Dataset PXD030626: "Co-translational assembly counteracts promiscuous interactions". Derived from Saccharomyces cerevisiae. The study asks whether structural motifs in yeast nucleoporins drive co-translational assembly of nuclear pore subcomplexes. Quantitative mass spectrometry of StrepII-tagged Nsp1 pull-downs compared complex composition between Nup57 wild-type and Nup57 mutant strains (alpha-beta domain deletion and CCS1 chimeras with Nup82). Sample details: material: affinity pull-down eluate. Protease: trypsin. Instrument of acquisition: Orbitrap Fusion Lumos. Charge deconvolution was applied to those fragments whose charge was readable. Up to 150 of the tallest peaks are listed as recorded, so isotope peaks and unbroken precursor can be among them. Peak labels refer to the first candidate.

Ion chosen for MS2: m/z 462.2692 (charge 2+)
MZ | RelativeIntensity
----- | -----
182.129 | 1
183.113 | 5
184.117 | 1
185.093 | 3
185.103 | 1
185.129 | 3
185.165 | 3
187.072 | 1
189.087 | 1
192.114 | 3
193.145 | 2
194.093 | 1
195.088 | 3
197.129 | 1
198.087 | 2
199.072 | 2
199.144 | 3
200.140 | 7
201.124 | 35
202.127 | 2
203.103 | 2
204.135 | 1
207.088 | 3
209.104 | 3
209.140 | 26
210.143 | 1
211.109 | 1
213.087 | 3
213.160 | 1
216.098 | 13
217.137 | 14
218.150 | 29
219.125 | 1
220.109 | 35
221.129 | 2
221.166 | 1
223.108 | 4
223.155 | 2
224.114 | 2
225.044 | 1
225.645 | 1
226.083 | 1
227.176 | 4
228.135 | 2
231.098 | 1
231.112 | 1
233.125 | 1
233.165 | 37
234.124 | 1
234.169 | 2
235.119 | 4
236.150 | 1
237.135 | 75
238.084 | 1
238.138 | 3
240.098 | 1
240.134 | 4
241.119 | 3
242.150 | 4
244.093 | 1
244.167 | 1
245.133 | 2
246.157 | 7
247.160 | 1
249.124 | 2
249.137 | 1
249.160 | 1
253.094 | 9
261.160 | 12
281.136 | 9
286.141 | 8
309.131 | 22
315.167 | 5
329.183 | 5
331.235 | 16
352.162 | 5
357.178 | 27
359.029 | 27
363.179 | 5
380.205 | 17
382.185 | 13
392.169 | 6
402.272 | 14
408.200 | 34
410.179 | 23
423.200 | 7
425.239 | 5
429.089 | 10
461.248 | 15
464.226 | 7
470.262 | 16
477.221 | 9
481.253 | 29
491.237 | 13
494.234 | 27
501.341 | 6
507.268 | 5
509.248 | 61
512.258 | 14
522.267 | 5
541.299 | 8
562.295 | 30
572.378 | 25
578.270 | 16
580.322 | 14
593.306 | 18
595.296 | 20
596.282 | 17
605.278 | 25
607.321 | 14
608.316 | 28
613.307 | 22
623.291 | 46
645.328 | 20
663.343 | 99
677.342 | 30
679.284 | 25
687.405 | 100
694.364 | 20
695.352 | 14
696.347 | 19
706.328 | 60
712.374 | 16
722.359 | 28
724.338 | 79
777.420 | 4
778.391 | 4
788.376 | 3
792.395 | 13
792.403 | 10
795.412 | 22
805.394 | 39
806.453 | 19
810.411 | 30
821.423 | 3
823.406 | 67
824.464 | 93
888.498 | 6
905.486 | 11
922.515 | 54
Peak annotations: y2 = 218.150; y3 = 331.235; y4 = 402.272; y5 = 501.341; y6 = 572.378; y7 = 687.405; y8 = 824.464; b2 = 237.135; b3 = 352.162; b4 = 423.200; b5 = 522.267; b6 = 593.306; b8 = 777.420; y2-H2O = 200.140; y2-NH3 = 201.124; b2-H2O = 219.125; a2 = 209.140; int AVA = 242.150; int N(+0.98)AV = 286.141; int N(+0.98)AVA = 357.178; y2-NH3 isotope = 202.127; a2 isotope = 210.143; b2 isotope = 238.138
Call: VHN(+0.98)AVALAK
Estimated confidence: 99%
Runners-up: n/a
Modified residues: deamidation on N3 | Molecular formula: C41H70N12O12 | Monoisotopic mass: 922.5236 Da | Precursor mass error: +0.2 ppm | Cleavages seen: 8 of 8 | Protein: Methionine--tRNA ligase, cytoplasmic (MES1, P00958) | Organism: Saccharomyces cerevisiae